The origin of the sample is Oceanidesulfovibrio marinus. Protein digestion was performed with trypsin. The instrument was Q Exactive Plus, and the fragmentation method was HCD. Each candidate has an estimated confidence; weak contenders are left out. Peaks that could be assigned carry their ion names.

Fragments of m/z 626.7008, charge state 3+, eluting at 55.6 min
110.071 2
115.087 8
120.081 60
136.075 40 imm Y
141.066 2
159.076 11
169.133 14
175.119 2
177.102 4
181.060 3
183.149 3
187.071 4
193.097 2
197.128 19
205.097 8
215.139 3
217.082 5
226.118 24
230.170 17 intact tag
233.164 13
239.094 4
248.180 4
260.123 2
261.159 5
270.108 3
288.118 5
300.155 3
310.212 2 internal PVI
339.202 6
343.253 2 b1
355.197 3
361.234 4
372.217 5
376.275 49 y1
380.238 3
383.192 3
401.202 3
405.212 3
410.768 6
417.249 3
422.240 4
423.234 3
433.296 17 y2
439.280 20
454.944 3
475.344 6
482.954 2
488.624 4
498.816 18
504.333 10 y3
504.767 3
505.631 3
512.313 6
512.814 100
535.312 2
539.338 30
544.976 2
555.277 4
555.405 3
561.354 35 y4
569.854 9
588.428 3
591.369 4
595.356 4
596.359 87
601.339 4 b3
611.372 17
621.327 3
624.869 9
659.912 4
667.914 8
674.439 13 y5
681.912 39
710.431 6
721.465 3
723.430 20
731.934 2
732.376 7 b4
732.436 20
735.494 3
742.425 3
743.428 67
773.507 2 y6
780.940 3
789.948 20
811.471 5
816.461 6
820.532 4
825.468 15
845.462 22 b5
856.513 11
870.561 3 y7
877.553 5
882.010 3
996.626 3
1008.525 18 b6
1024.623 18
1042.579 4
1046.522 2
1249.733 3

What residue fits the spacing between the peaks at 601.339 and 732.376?
It works out to 131.037, which fits methionine (M) (residue mass 131.040).

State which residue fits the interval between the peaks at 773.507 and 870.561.
gap=97.054; residue=proline (P); residue mass=97.053

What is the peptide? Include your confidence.
[+229.1629]-IEEMLYPVIGAGK[+229.1629] (confident, 99%)

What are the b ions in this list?
b1, b3, b4, b5 and b6.